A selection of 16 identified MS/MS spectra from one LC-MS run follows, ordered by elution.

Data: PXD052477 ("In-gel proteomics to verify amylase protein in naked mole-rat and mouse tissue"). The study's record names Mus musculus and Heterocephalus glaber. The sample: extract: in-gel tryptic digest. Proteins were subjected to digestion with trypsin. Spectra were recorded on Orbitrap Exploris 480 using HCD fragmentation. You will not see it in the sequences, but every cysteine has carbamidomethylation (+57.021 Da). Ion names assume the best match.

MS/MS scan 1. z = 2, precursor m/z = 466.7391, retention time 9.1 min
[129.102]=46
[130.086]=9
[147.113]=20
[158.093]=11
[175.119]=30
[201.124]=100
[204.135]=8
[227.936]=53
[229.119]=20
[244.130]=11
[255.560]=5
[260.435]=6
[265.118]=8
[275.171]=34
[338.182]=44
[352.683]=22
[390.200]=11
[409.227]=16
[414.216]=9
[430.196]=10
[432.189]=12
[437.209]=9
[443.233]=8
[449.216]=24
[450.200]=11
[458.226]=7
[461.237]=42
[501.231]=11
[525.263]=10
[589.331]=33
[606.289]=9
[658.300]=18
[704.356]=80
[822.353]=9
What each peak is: 147.113 = y1 | 204.135 = y2 | 275.171 = y3 | 390.200 = y4 | 461.237 = y5 | 589.331 = y6 | 704.356 = y7 | 352.683 = y7²⁺ | 409.227 = y8²⁺ | 229.119 = b2 | 658.300 = b6 | 129.102 = y1-H2O | 130.086 = y1-NH3 | 525.263 = b5-H2O | 201.124 = a2 | 458.226 = precursor-NH3²⁺ | 244.130 = internal DK | 430.196 = internal DKAD
Interpretation: DLDKADAGK - secure
Calculated mass: 931.4611 Da
Precursor error: +2.8 ppm

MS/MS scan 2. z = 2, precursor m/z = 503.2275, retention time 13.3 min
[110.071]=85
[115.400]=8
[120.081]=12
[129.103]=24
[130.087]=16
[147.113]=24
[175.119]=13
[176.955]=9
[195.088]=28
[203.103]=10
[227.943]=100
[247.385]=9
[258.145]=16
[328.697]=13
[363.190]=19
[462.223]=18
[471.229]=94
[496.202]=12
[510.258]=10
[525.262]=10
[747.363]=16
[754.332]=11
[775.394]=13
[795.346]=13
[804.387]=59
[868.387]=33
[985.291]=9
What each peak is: 147.113 = y1 | 363.190 = y3 | 510.258 = y4 | 868.387 = y8 | 195.088 = b2 | 496.202 = b5 | 129.103 = y1-H2O | 130.087 = y1-NH3 | 258.145 = y2-H2O | 804.387 = y8-CH4SO | 795.346 = b8-CH4SO | 471.229 = precursor-CH4SO²⁺ | 110.071 = immonium H | 120.081 = immonium F
Interpretation: HGGPM[+15.9949]FSEK - secure
Calculated mass: 1004.4386 Da
Precursor error: +1.9 ppm

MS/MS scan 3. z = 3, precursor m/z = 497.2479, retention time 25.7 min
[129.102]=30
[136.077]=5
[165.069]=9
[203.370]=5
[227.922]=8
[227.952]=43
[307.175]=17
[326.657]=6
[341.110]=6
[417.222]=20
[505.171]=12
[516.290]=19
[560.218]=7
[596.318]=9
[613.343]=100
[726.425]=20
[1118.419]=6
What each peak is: 417.222 = y3 | 516.290 = y4 | 613.343 = y5 | 307.175 = y5²⁺ | 726.425 = y6 | 505.171 = b4 | 596.318 = y5-NH3
Interpretation: M[+15.9949]QNDMKLPVNQR - probable; alternatively MQNDM[+15.9949]KLPVNQR - outside chance
Too few site-determining ions to place the modification firmly.
Calculated mass: 1488.7177 Da
Precursor error: +2.8 ppm

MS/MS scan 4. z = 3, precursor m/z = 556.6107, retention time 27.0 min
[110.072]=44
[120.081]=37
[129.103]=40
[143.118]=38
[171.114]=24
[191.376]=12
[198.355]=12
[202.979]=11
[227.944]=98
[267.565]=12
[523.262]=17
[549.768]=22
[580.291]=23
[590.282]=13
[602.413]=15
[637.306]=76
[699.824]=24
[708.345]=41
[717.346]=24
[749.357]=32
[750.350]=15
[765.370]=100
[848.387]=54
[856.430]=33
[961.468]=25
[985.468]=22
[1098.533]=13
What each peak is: 717.346 = y5 | 848.387 = y6 | 961.468 = y7 | 1098.533 = y8 | 549.768 = y8²⁺ | 699.824 = y11²⁺ | 749.357 = y12²⁺ | 171.114 = b2 | 143.118 = a2 | 110.072 = immonium H
Interpretation: VAVNDAHLMQYNHR - probable
Calculated mass: 1666.7998 Da
Precursor error: +6.3 ppm

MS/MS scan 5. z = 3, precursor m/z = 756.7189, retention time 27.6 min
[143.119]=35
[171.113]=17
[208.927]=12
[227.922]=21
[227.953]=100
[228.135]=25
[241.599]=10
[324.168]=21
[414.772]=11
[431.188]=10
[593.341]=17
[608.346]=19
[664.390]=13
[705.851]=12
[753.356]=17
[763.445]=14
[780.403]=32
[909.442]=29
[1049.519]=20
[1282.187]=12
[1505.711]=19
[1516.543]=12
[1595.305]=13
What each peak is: 608.346 = y5 | 780.403 = y7 | 909.442 = y8 | 1505.711 = y13 | 753.356 = y13²⁺ | 1049.519 = y19²⁺ | 171.113 = b2 | 228.135 = b3 | 763.445 = b8 | 143.119 = a2 | 324.168 = internal VSH
Interpretation: AVGLVSHVPEQNQEGDAAYRK - probable
Calculated mass: 2267.1295 Da
Precursor error: +2.4 ppm

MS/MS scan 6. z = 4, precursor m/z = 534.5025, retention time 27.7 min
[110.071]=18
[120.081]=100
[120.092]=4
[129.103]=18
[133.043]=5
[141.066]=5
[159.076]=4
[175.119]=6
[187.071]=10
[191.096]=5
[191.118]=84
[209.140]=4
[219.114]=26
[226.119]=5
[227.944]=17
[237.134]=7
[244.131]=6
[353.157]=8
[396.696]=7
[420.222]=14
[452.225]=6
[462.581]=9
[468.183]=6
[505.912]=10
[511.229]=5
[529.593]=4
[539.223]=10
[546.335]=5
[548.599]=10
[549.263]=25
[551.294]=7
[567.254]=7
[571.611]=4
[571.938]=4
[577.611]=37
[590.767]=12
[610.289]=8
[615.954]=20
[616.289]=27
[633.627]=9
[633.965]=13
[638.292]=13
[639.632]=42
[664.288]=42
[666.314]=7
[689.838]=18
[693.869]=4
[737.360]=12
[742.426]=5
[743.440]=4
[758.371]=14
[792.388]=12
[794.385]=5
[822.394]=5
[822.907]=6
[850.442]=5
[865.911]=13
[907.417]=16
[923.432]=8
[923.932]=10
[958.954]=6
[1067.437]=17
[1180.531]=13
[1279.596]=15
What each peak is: 175.119 = y1 | 420.222 = y4 | 549.263 = y5 | 664.288 = y6 | 792.388 = y7 | 396.696 = y7²⁺ | 907.417 = y8 | 1067.437 = y9 | 1180.531 = y10 | 590.767 = y10²⁺ | 1279.596 = y11 | 689.838 = y12²⁺ | 758.371 = y13²⁺ | 505.912 = y13³⁺ | 529.593 = y14³⁺ | 822.394 = y15²⁺ | 548.599 = y15³⁺ | 865.911 = y16²⁺ | 577.611 = y16³⁺ | 923.432 = y17²⁺ | 615.954 = y17³⁺ | 958.954 = y18²⁺ | 639.632 = y18³⁺ | 219.114 = b2 | 191.118 = a2 | 141.066 = internal SA-H2O | 159.076 = internal SA | 187.071 = internal AD | 209.140 = internal HV-CO | 237.134 = internal HV | 244.131 = internal DK | 353.157 = internal SGAH | 110.071 = immonium H | 120.081 = immonium F | 133.043 = immonium C(cam) | 616.289 = y17³⁺ M+1 | 923.932 = y17²⁺ M+1
Interpretation: AFADSGAHVVICDKDESSAR - secure
Calculated mass: 2133.9749 Da
Precursor error: +2.8 ppm
Organism: Heterocephalus glaber

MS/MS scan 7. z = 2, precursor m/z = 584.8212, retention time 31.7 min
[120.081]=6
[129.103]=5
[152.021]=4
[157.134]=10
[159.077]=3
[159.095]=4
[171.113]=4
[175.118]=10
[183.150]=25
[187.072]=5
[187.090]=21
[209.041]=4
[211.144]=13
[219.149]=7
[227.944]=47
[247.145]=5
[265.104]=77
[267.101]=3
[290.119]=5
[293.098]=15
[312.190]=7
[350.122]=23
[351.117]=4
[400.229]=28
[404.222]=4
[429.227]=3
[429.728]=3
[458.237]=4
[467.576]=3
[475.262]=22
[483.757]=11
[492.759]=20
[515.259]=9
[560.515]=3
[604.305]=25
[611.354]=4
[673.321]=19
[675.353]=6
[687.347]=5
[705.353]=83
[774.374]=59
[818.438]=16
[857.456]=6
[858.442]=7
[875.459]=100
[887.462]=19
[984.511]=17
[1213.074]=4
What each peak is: 175.118 = y1 | 400.229 = y4 | 515.259 = y5 | 673.321 = y7 | 774.374 = y8 | 887.462 = y9 | 984.511 = y10 | 492.759 = y10²⁺ | 483.757 = y10-H2O²⁺ | 157.134 = a2 | 312.190 = internal PLT
Interpretation: ALPLTSADGPAR - secure
Calculated mass: 1167.6248 Da
Precursor error: +2.6 ppm
Organism: Heterocephalus glaber

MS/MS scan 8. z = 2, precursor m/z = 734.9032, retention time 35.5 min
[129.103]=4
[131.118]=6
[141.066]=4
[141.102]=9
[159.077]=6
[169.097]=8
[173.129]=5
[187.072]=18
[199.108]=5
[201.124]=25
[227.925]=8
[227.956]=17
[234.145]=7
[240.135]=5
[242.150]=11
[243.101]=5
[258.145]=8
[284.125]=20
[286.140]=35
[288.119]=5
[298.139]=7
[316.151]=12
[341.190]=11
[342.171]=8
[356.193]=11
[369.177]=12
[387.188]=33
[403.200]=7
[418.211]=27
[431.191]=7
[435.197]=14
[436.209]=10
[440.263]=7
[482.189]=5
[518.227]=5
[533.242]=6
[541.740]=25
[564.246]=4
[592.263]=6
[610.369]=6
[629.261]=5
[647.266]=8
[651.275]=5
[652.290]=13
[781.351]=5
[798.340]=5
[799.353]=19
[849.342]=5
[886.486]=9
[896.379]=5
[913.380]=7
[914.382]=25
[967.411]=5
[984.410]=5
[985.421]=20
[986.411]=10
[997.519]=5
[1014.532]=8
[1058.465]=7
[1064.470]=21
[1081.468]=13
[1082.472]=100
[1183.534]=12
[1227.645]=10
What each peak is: 341.190 = y3 | 440.263 = y4 | 610.369 = y6 | 886.486 = y8 | 1014.532 = y9 | 1227.645 = y11 | 242.150 = b2 | 356.193 = b3 | 129.103 = y1-H2O | 997.519 = y9-NH3
Interpretation: IQNVQFEAVVGHK - probable
Calculated mass: 1467.7834 Da
Precursor error: +5.7 ppm

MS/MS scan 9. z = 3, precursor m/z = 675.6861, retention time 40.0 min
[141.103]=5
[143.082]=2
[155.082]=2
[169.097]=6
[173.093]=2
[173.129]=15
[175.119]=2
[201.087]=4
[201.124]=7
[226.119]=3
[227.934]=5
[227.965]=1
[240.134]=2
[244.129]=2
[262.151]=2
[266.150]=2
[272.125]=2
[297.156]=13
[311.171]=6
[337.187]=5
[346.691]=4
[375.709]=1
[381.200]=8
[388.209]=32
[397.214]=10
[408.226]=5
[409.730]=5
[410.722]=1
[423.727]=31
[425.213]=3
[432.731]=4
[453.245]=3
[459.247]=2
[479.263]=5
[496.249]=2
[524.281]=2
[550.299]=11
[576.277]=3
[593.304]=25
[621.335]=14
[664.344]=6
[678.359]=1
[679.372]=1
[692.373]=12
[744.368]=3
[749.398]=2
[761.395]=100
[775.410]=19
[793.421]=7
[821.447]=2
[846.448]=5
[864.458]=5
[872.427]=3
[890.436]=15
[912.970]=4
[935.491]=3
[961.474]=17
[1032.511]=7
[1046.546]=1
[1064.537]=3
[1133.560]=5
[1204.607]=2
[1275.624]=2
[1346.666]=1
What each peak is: 175.119 = y1 | 262.151 = y2 | 425.213 = y3 | 496.249 = y4 | 593.304 = y5 | 297.156 = y5²⁺ | 664.344 = y6 | 761.395 = y7 | 381.200 = y7²⁺ | 890.436 = y8 | 961.474 = y9 | 1032.511 = y10 | 1133.560 = y11 | 1275.624 = y13 | 1346.666 = y14 | 912.970 = y20²⁺ | 201.124 = b2 | 679.372 = b8 | 821.447 = b10 | 576.277 = y5-NH3 | 744.368 = y7-NH3 | 872.427 = y8-H2O | 173.129 = a2 | 141.103 = internal PA-CO | 143.082 = internal AA | 155.082 = internal AT-H2O | 169.097 = internal PA | 173.093 = internal AT | 201.087 = internal AE | 226.119 = internal AAT-H2O | 240.134 = internal PAA | 244.129 = internal AAT | 266.150 = internal PPA | 272.125 = internal AAE | 311.171 = internal PAAA | 337.187 = internal PPAA | 408.226 = internal PPAAA | 453.245 = internal PAAAAA | 479.263 = internal PPAAAA
Interpretation: SLPPAAAAAAATAAEPAPAYSR - secure
Calculated mass: 2024.0327 Da
Precursor error: +1.9 ppm
Organism: Heterocephalus glaber

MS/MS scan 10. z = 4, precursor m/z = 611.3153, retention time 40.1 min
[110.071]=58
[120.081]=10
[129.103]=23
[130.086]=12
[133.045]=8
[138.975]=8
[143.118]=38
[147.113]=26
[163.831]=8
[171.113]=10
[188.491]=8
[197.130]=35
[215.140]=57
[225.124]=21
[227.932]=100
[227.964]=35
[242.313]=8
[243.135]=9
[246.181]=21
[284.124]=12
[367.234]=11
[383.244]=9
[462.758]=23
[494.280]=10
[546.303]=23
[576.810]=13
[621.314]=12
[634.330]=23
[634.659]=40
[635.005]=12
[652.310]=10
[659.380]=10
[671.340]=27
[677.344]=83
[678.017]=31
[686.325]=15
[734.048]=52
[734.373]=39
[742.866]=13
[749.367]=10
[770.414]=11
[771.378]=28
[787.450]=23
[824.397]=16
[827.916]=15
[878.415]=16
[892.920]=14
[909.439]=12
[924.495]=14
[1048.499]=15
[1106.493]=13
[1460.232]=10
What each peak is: 147.113 = y1 | 246.181 = y2 | 383.244 = y3 | 546.303 = y4 | 659.380 = y5 | 787.450 = y6 | 924.495 = y7 | 462.758 = y7²⁺ | 576.810 = y9²⁺ | 634.330 = y10²⁺ | 677.344 = y16³⁺ | 734.048 = y18³⁺ | 243.135 = b2 | 129.103 = y1-H2O | 130.086 = y1-NH3 | 770.414 = y6-NH3 | 225.124 = b2-H2O | 215.140 = a2 | 143.118 = internal LG-CO | 171.113 = internal LG | 110.071 = immonium H
Interpretation: ELGLETYRVNDVEHQIYHVK - secure
Calculated mass: 2441.2339 Da
Precursor error: -0.7 ppm

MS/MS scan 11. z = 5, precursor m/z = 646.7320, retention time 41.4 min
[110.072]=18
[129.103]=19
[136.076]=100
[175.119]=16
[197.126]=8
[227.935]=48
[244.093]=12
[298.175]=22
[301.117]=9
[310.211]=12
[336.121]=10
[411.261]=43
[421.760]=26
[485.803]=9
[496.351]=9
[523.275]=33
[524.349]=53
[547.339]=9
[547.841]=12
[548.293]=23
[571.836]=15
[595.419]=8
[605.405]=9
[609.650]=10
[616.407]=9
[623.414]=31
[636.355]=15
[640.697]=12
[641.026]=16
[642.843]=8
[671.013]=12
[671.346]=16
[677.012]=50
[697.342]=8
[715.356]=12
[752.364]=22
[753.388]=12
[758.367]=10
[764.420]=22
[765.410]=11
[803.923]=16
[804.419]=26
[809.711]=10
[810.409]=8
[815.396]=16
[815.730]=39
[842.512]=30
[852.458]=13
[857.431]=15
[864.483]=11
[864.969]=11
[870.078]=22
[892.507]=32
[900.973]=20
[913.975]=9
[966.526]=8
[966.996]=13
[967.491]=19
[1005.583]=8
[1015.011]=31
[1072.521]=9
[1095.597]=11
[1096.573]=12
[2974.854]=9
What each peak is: 175.119 = y1 | 523.275 = y4 | 636.355 = y5 | 764.420 = y6 | 892.507 = y7 | 1005.583 = y8 | 571.836 = y9²⁺ | 753.388 = y12²⁺ | 803.923 = y13²⁺ | 900.973 = y15²⁺ | 1015.011 = y17²⁺ | 677.012 = y17³⁺ | 1072.521 = y18²⁺ | 715.356 = y18³⁺ | 815.396 = y21³⁺ | 298.175 = b3 | 411.261 = b4 | 524.349 = b5 | 623.414 = b6 | 605.405 = b6-H2O | 496.351 = a5 | 595.419 = a6 | 244.093 = internal DQ | 301.117 = internal GDQ | 310.211 = internal PVL | 336.121 = internal YGD | 110.072 = immonium H | 136.076 = immonium Y | 804.419 = y13²⁺ M+1 | 815.730 = y21³⁺ M+1
Interpretation: TPVLIVYGDQDPMGHTSFEHLKQLPNHR - secure
Calculated mass: 3228.6139 Da
Precursor error: +3.0 ppm

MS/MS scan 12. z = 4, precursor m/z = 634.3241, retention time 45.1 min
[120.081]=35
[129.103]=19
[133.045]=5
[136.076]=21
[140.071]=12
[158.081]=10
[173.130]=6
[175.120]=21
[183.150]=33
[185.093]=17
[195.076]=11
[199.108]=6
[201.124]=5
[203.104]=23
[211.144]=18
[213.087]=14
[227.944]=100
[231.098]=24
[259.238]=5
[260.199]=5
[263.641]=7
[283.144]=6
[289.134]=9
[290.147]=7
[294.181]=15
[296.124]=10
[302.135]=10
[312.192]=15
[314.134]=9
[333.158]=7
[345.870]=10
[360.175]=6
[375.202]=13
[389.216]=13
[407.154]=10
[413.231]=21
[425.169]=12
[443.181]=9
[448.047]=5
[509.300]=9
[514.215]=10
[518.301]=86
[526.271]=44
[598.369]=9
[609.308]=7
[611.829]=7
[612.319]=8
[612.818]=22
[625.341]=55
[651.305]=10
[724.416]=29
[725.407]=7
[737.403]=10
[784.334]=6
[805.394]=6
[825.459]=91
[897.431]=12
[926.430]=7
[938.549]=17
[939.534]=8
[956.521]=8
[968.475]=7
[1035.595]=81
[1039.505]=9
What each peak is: 175.120 = y1 | 290.147 = y2 | 389.216 = y3 | 526.271 = y4 | 263.641 = y4²⁺ | 625.341 = y5 | 724.416 = y6 | 825.459 = y7 | 413.231 = y7²⁺ | 938.549 = y8 | 1035.595 = y9 | 518.301 = y9²⁺ | 345.870 = y9³⁺ | 231.098 = b2 | 509.300 = y9-H2O²⁺ | 213.087 = b2-H2O | 314.134 = b3-H2O | 443.181 = b4-H2O | 514.215 = b5-H2O | 897.431 = b17-NH3²⁺ | 203.104 = a2 | 173.130 = internal TV-CO | 183.150 = internal LP-CO | 201.124 = internal TV | 211.144 = internal LP | 289.134 = internal CK | 294.181 = internal PIT-H2O | 302.135 = internal TEA | 312.192 = internal PIT | 333.158 = internal GAFG | 120.081 = immonium F | 133.045 = immonium C(cam) | 136.076 = immonium Y
Interpretation: ETTEAACKYGAFGLPITVVHVDR - probable
Calculated mass: 2533.2635 Da
Precursor error: +1.5 ppm
Organism: Heterocephalus glaber

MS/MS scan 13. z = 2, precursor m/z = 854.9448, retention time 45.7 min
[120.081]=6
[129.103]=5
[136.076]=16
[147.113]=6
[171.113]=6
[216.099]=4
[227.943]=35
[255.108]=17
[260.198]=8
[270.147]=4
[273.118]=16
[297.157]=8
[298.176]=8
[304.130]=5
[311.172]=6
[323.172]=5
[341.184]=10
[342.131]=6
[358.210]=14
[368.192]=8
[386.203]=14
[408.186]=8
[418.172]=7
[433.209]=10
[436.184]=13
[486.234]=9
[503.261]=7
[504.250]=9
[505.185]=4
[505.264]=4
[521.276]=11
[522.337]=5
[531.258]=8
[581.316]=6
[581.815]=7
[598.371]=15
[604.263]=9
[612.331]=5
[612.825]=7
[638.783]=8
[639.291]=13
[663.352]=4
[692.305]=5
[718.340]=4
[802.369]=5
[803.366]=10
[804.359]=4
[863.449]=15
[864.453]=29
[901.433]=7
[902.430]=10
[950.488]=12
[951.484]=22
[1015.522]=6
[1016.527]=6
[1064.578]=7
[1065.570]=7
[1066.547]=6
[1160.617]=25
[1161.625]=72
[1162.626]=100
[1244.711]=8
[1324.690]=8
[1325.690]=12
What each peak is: 147.113 = y1 | 260.198 = y2 | 863.449 = y7 | 950.488 = y8 | 1160.617 = y10 | 171.113 = b2 | 386.203 = b5 | 129.103 = y1-H2O | 297.157 = b4-H2O | 368.192 = b5-H2O | 531.258 = b6-H2O | 358.210 = a5 | 136.076 = immonium Y
Interpretation: LGGSAYPLSPEDYVLK - secure
Calculated mass: 1707.8720 Da
Precursor error: +1.8 ppm

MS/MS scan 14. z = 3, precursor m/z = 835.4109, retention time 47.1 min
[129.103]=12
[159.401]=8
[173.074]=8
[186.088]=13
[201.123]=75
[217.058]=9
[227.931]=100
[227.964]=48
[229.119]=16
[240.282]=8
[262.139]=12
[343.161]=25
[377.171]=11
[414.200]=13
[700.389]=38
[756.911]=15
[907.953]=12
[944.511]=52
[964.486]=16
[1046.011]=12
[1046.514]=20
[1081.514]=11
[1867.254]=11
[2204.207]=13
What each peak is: 262.139 = y2 | 377.171 = y3 | 700.389 = y6 | 944.511 = y8 | 756.911 = y13²⁺ | 964.486 = y17²⁺ | 1046.011 = y18²⁺ | 229.119 = b2 | 343.161 = b3 | 414.200 = b4 | 129.103 = y1-H2O | 201.123 = a2 | 186.088 = internal NA | 1046.514 = y18²⁺ M+1
Interpretation: DINAYNGDEPTEKLPFPIIDDK - probable
Calculated mass: 2503.2118 Da
Precursor error: -0.4 ppm
Organism: Heterocephalus glaber

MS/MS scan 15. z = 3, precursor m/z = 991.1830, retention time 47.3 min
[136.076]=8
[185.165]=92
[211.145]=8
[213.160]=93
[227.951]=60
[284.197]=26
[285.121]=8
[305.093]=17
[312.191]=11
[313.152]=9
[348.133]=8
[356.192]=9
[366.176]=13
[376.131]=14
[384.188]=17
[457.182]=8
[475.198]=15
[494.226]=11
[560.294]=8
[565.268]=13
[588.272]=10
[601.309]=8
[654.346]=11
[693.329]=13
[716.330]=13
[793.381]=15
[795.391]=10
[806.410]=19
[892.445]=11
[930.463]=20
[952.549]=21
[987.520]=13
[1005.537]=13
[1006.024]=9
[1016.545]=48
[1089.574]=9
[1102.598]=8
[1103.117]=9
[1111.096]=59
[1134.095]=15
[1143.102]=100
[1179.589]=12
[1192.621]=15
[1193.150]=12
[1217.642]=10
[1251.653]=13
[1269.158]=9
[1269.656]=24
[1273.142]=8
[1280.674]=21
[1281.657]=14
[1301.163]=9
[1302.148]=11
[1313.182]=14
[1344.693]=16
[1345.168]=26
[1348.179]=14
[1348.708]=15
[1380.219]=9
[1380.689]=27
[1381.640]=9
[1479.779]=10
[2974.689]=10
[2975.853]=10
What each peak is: 494.226 = y4 | 565.268 = y5 | 693.329 = y6 | 806.410 = y7 | 1016.545 = y9 | 1179.589 = y10 | 1280.674 = y11 | 987.520 = y18²⁺ | 1143.102 = y21²⁺ | 1192.621 = y22²⁺ | 1301.163 = y24²⁺ | 1344.693 = y25²⁺ | 1380.219 = y26²⁺ | 213.160 = b2 | 284.197 = b3 | 588.272 = b6 | 1313.182 = b25²⁺ | 1348.708 = b26²⁺ | 952.549 = y9-CH4SO | 1111.096 = y21-CH4SO²⁺ | 1134.095 = y21-H2O²⁺ | 1269.158 = y24-CH4SO²⁺ | 185.165 = a2 | 211.145 = internal PL | 305.093 = internal SGC | 312.191 = internal PLT | 376.131 = internal ASGC | 136.076 = immonium Y | 1269.656 = y24-CH4SO²⁺ M+1
Interpretation: IVASGCVPLTLGGDHTITYPILQAM[+15.9949]AEK - secure
Calculated mass: 2970.5195 Da
Precursor error: +2.6 ppm
Organism: Heterocephalus glaber

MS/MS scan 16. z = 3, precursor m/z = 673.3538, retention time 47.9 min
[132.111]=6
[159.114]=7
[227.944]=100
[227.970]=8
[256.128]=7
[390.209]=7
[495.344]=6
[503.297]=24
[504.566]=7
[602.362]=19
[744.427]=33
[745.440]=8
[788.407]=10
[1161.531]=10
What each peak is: 390.209 = y3 | 503.297 = y4 | 602.362 = y5 | 744.427 = y7 | 788.407 = b9 | 1161.531 = b12 | 256.128 = b3-H2O | 159.114 = a2
Interpretation: VSSVSSGLAEEDLAAVLQSR - probable
Calculated mass: 2017.0328 Da
Precursor error: +3.4 ppm
Organism: Heterocephalus glaber